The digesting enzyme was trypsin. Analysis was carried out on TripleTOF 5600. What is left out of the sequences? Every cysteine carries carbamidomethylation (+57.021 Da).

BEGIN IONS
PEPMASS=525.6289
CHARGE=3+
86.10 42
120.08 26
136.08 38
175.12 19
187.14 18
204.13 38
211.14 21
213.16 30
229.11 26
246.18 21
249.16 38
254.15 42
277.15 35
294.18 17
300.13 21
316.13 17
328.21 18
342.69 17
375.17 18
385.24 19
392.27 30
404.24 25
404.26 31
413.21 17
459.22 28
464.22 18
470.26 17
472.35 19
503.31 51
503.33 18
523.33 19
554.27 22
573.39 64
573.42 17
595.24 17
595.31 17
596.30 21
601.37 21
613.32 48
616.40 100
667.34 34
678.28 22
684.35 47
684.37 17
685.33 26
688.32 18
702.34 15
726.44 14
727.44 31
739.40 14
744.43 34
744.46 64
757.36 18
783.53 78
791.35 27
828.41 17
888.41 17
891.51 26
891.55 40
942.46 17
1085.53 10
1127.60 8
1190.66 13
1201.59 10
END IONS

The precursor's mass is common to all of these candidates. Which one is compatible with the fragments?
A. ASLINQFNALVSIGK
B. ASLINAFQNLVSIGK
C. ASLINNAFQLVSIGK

ASLINNAFQLVSIGK, labeled C. The b and y ions that match come to 6 for A, 6 for B and 10 for C.

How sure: very strong, 99%
Ion assignments:
- 86.10: immonium L/I
- 120.08: immonium F
- 204.13: y2
- 254.15: b3-H2O
- 385.24: b4
- 404.26: y4
- 503.31: y5
- 595.31: b6-H2O
- 596.30: b6-NH3
- 613.32: b6
- 616.40: y6
- 667.34: b7-NH3
- 684.37: b7
- 726.44: y7-H2O
- 727.44: y7-NH3
- 744.46: y7
- 891.55: y8
- 942.46: b9-NH3
- 1190.66: y11